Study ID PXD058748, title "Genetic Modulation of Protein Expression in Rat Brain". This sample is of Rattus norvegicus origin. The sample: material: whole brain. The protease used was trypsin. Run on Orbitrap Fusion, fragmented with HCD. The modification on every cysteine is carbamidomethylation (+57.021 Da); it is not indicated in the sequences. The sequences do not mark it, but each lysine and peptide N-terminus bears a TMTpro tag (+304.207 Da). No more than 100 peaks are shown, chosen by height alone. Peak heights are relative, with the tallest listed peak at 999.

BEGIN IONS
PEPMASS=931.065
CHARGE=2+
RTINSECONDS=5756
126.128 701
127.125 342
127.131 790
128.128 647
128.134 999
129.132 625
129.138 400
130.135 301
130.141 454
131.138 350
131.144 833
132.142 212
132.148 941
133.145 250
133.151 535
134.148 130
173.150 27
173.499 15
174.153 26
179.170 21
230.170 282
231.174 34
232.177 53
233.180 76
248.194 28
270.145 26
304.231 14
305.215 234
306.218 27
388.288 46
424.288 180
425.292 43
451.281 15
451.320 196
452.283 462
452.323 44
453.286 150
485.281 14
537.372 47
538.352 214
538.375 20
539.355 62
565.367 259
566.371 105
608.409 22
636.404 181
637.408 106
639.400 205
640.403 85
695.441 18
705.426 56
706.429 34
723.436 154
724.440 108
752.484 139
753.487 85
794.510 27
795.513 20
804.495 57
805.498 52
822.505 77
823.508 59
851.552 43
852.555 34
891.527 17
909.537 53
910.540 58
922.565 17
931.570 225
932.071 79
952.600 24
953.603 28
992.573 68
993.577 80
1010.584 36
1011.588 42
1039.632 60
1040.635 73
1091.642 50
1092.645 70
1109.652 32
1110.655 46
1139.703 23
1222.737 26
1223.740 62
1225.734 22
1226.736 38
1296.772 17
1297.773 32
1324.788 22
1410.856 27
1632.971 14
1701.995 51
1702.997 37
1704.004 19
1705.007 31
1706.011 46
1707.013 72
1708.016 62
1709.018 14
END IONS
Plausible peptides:
#1 FLASVSTVLTSK, probability 99%
Mods: only the fixed ones; Share of listed intensity explained: 88%; Bond coverage: 11 of 11; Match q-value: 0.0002; Observed mass: 1860.115 Da
Fragment ions: 451.320 is y1, 538.352 is y2, 639.400 is y3, 752.484 is y4, 851.552 is y5, 952.600 is y6, 1039.632 is y7, 1225.734 is y9, 1296.772 is y10, 705.426 is y11(2+), 452.283 is b1, 565.367 is b2, 636.404 is b3, 723.436 is b4, 822.505 is b5, 909.537 is b6, 1010.584 is b7, 1109.652 is b8, 1222.737 is b9, 804.495 is b5-H2O, 891.527 is b6-H2O, 992.573 is b7-H2O, 1091.642 is b8-H2O, 424.288 is a1, 537.372 is a2, 608.409 is a3, 695.441 is a4, 794.510 is a5, 305.215 is whole tag, 126.128 is reporter, 127.125 is reporter, 127.131 is reporter, 128.128 is reporter, 128.134 is reporter, 129.132 is reporter, 129.138 is reporter, 130.135 is reporter, 130.141 is reporter, 131.138 is reporter, 131.144 is reporter, 132.142 is reporter, 132.148 is reporter, 133.145 is reporter, 133.151 is reporter, 134.148 is reporter, 306.218 is whole tag 13C, 425.292 is a1 13C, 452.323 is y1 13C, 453.286 is b1 13C, 538.375 is a2 13C, 539.355 is y2 13C, 566.371 is b2 13C, 637.408 is b3 13C, 640.403 is y3 13C, 724.440 is b4 13C, 753.487 is y4 13C, 795.513 is a5 13C, 805.498 is b5-H2O 13C, 823.508 is b5 13C, 852.555 is y5 13C, 910.540 is b6 13C, 953.603 is y6 13C, 993.577 is b7-H2O 13C, 1011.588 is b7 13C, 1040.635 is y7 13C